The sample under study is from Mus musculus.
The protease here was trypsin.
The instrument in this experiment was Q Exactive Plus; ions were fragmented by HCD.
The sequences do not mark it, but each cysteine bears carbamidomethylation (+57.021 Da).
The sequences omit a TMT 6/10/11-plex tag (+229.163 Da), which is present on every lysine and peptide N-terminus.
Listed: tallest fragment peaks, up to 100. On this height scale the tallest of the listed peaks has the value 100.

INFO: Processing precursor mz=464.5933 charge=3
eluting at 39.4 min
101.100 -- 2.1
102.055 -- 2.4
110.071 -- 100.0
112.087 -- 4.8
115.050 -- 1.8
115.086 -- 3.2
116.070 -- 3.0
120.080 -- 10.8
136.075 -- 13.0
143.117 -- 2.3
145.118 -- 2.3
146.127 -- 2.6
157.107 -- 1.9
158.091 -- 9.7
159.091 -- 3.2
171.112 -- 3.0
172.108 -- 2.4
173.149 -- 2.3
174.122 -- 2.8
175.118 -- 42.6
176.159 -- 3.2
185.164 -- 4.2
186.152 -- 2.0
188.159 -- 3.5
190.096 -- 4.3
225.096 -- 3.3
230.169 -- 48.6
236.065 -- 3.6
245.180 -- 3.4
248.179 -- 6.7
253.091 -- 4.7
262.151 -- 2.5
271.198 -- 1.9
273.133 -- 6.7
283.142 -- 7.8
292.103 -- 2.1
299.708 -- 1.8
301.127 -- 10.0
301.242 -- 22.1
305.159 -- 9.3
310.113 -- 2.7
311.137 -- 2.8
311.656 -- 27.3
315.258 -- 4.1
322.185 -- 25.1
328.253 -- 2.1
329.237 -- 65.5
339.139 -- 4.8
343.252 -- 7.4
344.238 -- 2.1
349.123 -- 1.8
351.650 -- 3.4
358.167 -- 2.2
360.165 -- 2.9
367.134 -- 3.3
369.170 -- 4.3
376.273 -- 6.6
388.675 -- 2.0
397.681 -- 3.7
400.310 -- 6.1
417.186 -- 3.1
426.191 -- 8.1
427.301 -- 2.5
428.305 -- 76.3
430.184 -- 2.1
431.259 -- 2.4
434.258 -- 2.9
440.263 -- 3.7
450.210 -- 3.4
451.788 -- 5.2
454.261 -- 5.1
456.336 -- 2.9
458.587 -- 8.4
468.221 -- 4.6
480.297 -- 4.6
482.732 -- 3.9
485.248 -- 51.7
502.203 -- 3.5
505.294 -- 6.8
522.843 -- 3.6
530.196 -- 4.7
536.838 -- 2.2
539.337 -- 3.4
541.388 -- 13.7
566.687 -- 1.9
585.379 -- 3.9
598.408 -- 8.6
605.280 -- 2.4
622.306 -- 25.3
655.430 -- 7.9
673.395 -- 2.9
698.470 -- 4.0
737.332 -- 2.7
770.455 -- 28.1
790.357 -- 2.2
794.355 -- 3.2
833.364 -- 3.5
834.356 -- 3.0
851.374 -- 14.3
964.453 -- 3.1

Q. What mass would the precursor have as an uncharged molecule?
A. Evaluating 3 × (m/z − 1.00728) gives 1390.758 Da.

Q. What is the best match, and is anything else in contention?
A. VVLGGDHYFR
Probability: 0.99

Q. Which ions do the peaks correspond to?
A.
- 175.118: y1
- 322.185: y2
- 485.248: y3
- 622.306: y4
- 311.656: y4^2
- 737.332: y5
- 369.170: y5^2
- 794.355: y6
- 397.681: y6^2
- 851.374: y7
- 426.191: y7^2
- 964.453: y8
- 482.732: y8^2
- 329.237: b1
- 428.305: b2
- 541.388: b3
- 598.408: b4
- 655.430: b5
- 770.455: b6
- 454.261: b7^2
- 157.107: y1-H2O
- 158.091: y1-NH3
- 305.159: y2-NH3
- 468.221: y3-NH3
- 605.280: y4-NH3
- 360.165: y5-H2O^2
- 388.675: y6-H2O^2
- 833.364: y7-H2O
- 417.186: y7-H2O^2
- 301.242: a1
- 400.310: a2
- 458.587: precursor-H2O^3
- 115.050: internal-GG
- 143.117: internal-LG-CO
- 171.112: internal-LG
- 225.096: internal-DH-CO
- 253.091: internal-DH
- 273.133: internal-HY-CO
- 283.142: internal-YF-CO
- 301.127: internal-HY
- 310.113: internal-GDH
- 311.137: internal-YF
- 367.134: internal-GGDH
- 110.071: immonium H
- 112.087: immonium R-NH3
- 120.080: immonium F
- 136.075: immonium Y
- 230.169: intact tag

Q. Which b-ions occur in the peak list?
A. b1, b2, b3, b4, b5, b6 and b7.

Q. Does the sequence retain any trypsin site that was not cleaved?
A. None.

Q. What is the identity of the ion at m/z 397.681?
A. Peak m/z 397.681 -> y6^2: the last 6 residues (GDHYFR), charge 2+.